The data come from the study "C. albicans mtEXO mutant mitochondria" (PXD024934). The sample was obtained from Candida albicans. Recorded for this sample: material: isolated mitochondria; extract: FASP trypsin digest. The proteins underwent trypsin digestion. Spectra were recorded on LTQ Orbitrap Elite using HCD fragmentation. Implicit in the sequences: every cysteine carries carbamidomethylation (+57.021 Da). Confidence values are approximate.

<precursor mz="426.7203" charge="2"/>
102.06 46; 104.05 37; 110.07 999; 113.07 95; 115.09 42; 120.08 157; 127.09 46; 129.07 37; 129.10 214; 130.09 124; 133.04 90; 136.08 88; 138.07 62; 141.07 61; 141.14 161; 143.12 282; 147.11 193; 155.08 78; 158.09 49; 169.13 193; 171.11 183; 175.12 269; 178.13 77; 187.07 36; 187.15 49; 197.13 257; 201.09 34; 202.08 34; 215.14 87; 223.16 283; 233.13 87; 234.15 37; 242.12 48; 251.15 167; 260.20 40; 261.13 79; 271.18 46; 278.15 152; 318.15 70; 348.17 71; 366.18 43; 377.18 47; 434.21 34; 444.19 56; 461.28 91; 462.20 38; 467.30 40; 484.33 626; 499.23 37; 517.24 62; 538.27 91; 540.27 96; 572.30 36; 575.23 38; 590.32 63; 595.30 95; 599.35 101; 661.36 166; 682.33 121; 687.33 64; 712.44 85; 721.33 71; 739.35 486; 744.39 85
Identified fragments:
  147.11 y1 +K
  278.15 y2 +M
  538.27 y4 +PY
  595.30 y5 +G
  682.33 y6 +S
  739.35 y7 +G
  171.11 b2 +IG
  129.10 y1-H2O
  130.09 y1-NH3
  261.13 y2-NH3
  143.12 a2
  202.08 int GSG
  242.12 int SGP
  318.15 int GPY
  104.05 imm. M
  136.08 imm. Y
Match: IGSGPYMK
Reliability: very high
Modifications: none
Molecular formula: C38H61N9O11S
Theoretical neutral mass: 851.4211 Da
Precursor mass error: +5.8 ppm
Matched intensity: 29%
Cleavages seen: 6 of 7
Protein: Hgt2p (HGT2, Q59VZ0)
Residues: 54-61
Observed mass: 851.426 Da
Termini: one end was not made by the enzyme